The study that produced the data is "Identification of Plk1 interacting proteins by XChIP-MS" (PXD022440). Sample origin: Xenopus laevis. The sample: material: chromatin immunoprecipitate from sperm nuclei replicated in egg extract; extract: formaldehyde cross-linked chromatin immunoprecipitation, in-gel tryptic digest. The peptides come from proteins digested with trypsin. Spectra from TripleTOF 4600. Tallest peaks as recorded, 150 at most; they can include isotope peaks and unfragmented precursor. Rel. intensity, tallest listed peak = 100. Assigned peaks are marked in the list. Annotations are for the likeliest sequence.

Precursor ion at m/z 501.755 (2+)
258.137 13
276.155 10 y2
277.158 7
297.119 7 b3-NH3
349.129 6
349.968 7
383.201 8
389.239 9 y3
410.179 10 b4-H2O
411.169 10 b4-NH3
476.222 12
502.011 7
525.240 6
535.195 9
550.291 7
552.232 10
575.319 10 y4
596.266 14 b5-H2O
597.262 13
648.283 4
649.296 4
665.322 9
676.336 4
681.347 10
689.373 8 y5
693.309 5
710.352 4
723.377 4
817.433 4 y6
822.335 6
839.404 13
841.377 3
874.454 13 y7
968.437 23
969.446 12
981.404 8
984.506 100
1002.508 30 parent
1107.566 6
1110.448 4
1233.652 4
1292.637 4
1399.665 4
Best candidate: QGQNWLEK - firm
Mods: none | Theoretical neutral mass: 1001.4930 Da | Bond coverage: 6 of 7 | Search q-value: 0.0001 | Precursor neutral mass: 1001.495 Da